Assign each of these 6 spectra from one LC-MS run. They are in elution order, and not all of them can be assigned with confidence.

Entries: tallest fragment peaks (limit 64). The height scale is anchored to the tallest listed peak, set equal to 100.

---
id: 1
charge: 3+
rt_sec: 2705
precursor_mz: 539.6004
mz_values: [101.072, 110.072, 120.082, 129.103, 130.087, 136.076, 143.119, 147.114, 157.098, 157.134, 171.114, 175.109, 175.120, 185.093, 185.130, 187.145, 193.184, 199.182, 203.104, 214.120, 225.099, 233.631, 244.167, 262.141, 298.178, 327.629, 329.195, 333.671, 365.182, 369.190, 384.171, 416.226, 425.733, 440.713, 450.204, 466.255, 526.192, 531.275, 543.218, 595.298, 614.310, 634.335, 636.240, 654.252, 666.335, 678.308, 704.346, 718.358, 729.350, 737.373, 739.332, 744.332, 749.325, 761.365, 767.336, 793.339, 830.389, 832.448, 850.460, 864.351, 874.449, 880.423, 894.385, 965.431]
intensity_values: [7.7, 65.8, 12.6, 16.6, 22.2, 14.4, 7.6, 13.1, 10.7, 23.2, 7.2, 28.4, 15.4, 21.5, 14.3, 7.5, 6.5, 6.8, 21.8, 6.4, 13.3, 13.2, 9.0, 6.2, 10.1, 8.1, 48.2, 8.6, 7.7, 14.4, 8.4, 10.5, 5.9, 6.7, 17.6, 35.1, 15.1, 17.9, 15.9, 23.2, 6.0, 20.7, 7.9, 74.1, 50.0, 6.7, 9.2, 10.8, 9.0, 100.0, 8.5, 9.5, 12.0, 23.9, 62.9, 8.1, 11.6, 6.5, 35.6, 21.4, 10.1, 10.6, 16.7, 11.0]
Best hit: HSEGDQLLAAEHPGR - high, 99%
Chemical formula: C67H105N23O24 | Error: +5.6 ppm | Bonds covered: 10 of 14 | Species: Homo sapiens | Measured neutral mass: 1615.779 Da | Order not shown by the fragments: H1-S2, E3-D5, P13-G14
Fragment matches: y7 737.37; b6 654.25; imm(H) 110.07; b7 767.34; y6 666.34; y3 329.20; y8 850.46; y4 466.26; y5 595.30; internal LA-28 157.13; y1 175.12; b5 526.19; y7(2+) 369.19; internal LA 185.13; b2 225.10; y4(2+) 233.63; b7-18 749.33; b8 880.42; y6(2+) 333.67; b7(2+) 384.17; b6(2+) 327.63; b6-18 636.24; imm(Q) 101.07; b8(2+) 440.71; y8-18 832.45; y8(2+) 425.73

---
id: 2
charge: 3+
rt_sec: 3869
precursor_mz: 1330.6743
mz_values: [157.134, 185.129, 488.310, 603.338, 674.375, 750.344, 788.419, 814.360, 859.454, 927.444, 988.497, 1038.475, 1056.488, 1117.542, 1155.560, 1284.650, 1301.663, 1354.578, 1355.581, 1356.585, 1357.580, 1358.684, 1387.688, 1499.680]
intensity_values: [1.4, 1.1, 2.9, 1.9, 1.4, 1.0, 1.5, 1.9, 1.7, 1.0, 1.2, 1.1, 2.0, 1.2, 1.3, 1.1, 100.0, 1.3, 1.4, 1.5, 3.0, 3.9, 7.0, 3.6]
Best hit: (ac)-SGNEKITMQNLNDRLASYLDKVRALEEANADLEVK - low, 60%
Measured neutral mass: 3989.001 Da
Fragment matches: y12 1301.66; y4 488.31; y5 603.34; y8 859.45; y7 788.42; internal LA-28 157.13; y6 674.38; y9 988.50; y10 1117.54; internal LA 185.13

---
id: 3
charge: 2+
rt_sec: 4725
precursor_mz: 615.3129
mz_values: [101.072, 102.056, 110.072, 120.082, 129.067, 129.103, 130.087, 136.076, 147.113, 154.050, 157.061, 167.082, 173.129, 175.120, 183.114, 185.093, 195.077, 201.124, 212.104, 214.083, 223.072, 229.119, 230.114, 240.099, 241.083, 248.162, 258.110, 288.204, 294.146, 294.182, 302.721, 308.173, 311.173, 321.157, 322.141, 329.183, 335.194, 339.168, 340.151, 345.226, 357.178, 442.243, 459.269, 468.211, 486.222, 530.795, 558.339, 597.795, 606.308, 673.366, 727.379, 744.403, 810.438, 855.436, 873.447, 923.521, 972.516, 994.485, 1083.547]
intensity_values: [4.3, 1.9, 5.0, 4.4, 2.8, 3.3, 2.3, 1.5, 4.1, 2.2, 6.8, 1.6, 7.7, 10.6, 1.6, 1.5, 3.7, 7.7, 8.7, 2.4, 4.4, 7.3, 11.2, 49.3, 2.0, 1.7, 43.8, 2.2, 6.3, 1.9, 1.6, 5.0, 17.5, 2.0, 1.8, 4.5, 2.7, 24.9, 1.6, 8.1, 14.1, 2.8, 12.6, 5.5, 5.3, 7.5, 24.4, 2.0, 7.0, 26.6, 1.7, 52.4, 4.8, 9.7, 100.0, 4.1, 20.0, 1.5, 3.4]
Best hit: (ac)-QSVEADVNGLR - high, 99%
Chemical formula: C50H84N16O20 | Error: +5.3 ppm | Bonds covered: 9 of 10 | Species: Homo sapiens | Measured neutral mass: 1228.611 Da | Order not shown by the fragments: Q1-S2
Fragment matches: y8 873.45; y7 744.40; b2-18 240.10; b2 258.11; y6 673.37; b3-18 339.17; y5 558.34; y9 972.52; b3 357.18; y4 459.27; a2 230.11; y1 175.12; y8-18 855.44; y3 345.23; internal VE-28 201.12; internal VE 229.12; p-18(2+) 606.31; b4-18 468.21; b4 486.22; a3 329.18; imm(Q) 101.07; y4-17 442.24; y2 288.20; b2-17 241.08; imm(E) 102.06; y7-17 727.38; b3-17 340.15

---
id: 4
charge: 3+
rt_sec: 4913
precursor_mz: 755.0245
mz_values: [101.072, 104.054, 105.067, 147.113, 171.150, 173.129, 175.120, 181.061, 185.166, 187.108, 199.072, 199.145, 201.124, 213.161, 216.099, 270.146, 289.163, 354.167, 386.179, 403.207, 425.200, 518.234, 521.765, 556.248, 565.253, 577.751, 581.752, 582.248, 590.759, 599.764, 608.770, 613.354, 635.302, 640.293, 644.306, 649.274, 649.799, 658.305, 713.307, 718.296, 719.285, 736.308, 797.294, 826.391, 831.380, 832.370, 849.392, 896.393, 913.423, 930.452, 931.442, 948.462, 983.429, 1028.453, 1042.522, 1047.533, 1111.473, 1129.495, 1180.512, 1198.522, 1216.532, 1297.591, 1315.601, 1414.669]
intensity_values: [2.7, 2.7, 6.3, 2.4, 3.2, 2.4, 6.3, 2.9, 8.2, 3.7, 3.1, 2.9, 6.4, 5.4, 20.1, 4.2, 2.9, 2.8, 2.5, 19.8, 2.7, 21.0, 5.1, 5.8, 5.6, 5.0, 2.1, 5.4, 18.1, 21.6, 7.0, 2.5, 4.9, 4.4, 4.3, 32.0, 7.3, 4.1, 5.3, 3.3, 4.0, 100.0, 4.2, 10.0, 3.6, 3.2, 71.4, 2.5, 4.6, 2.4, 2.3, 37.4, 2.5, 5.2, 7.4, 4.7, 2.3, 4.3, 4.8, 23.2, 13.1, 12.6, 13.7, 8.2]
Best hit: SQMQTHISDTSVVLSMDNNR - high, 99%
Chemical formula: C90H151N29O35S2 | Error: +6.5 ppm | Bonds covered: 15 of 19 | Measured neutral mass: 2262.052 Da | Order not shown by the fragments: S1-Q2, M3-H6
Fragment matches: y6 736.31; y7 849.39; y8 948.46; y5 649.27; b11-18 1198.52; b11-18(2+) 599.76; y4 518.23; b2 216.10; y3 403.21; b12 1315.60; b11 1216.53; b12-18 1297.59; b7 826.39; b13 1414.67; internal VL-28 185.17; b11(2+) 608.77; internal IS 201.12; y1 175.12; b10-18(2+) 556.25; b10(2+) 565.25; internal VL 213.16; b6 713.31; b9 1028.45; y9 1047.53; b8 913.42; b10 1129.50; b12(2+) 658.31; y6-17 719.29; internal SV 187.11; y7-18 831.38; y6-18 718.30; y7-17 832.37; internal VV-28 171.15; b2-17 199.07; internal VV 199.15; y2 289.16; imm(M) 104.05; y7(2+) 425.20; imm(Q) 101.07; b8-17 896.39; y3-17 386.18; internal IS-28 173.13; y8-18 930.45; y8-17 931.44

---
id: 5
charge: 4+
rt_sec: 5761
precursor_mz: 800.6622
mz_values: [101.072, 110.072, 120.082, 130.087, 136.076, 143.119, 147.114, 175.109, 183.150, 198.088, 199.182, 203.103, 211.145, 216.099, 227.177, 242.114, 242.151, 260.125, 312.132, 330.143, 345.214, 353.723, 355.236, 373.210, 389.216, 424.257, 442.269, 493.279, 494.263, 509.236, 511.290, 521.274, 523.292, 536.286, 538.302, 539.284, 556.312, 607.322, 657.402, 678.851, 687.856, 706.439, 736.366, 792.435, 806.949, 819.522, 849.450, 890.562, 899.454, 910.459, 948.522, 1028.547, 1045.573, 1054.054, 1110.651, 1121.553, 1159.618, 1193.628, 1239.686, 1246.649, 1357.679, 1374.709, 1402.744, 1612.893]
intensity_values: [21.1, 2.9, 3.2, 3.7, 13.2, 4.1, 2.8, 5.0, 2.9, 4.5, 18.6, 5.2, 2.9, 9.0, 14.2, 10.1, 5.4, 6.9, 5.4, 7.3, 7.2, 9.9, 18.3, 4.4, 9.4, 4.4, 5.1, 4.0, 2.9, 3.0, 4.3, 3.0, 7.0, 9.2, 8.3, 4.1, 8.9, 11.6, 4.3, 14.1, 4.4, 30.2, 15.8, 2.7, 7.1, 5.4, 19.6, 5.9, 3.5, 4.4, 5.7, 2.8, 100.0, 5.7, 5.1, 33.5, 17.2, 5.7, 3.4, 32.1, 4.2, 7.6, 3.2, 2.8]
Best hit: AVC(cam)GKGAEVN(deam)QVKEQLLQSNPVLEAFGNAK - very low, 35% or AVC(cam)GKGAEVNQVKEQ(deam)LLQSNPVLEAFGNAK - very low, 20% or AVC(cam)GKGAEVNQ(deam)VKEQLLQSNPVLEAFGNAK - very low, 20% or AVC(cam)GKGAEVNQVKEQLLQSNPVLEAFGNAK via the M+1 peak - very low, 10%
Species: Homo sapiens | Measured neutral mass: 3198.620 Da
Fragment matches, assuming the first: y10 1045.57; y12 1246.65; imm(Q) 101.07; y8 849.45; internal LL-28 199.18; internal QLL 355.24; y11 1159.62; y7 736.37; internal LL 227.18; y13-18(2+) 678.85; y6 607.32; y4 389.22; y5 536.29; internal QS 216.10; y13 1374.71; internal QSN 330.14; y10(2+) 523.29; y9 948.52; internal QL 242.15; internal QSN-18 312.13; internal LLQS 442.27; internal QS-18 198.09; y13(2+) 687.86; internal NPVL 424.26; y13-17 1357.68; a2 143.12; y1-17 130.09; imm(F) 120.08; y10-17 1028.55; y1 147.11; y15-17(2+) 792.44
Another precursor seems to contribute: TTGIVM(ox)DSGDGVTHTVPIYEGYALPHAILR (4+), giving b2 203.10; b3 260.13; b4 373.21; y6 706.44; y7 819.52; y8 890.56; y10 1110.65; y11 1239.69; y14 1612.89

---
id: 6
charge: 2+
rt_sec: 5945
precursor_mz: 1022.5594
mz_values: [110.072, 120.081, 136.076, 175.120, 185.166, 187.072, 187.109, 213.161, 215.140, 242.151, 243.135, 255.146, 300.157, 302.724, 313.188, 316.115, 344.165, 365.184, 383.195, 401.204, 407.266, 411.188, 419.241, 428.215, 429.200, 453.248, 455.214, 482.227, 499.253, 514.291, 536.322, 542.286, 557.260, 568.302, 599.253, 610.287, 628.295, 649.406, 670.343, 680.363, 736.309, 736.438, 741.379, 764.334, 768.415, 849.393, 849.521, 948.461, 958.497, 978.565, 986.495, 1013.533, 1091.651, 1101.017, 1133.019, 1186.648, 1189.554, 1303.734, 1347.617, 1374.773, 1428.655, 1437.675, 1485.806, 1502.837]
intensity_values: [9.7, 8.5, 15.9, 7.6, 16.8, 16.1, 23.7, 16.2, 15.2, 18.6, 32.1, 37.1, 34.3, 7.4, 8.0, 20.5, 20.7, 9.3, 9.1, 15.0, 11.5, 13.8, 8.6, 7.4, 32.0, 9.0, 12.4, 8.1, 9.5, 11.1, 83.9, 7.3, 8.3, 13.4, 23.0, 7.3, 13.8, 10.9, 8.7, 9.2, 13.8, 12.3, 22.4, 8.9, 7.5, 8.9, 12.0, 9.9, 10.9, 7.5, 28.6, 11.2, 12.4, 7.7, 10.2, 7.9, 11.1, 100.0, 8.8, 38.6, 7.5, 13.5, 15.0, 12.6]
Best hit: LEGELQAPDLELSLPAIHV - high, 99%
Chemical formula: C92H150N22O30 | Error: +7.5 ppm | Bonds covered: 13 of 18 | Species: Homo sapiens | Measured neutral mass: 2043.104 Da | Order not shown by the fragments: L1-E2, P8-D9, P15-I17, H18-V19
Fragment matches: y12 1303.73; y5 536.32; y13 1374.77; y2 255.15; b3 300.16; b2 243.14; b4 429.20; b7 741.38; internal EGE 316.12; internal LQ 242.15; internal EG 187.07; a2 215.14; y14-17 1485.81; a4 401.20; b4-18 411.19; internal PDLEL 568.30; y14 1502.84; y10 1091.65; internal PDLE 455.21; y7 736.44; y8 849.52; a5 514.29; y6 649.41; imm(H) 110.07; b6 670.34; internal PAIH 419.24; internal LQA 313.19; y9 978.57; internal GELQ 428.22; b5 542.29

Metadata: Derived from Homo sapiens. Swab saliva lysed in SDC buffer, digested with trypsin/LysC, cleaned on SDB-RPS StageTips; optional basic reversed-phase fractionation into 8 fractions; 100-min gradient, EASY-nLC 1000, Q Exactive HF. Conditions of this sample: material: saliva; clinical group: healthy; fraction: 8. The fragments were produced by HCD.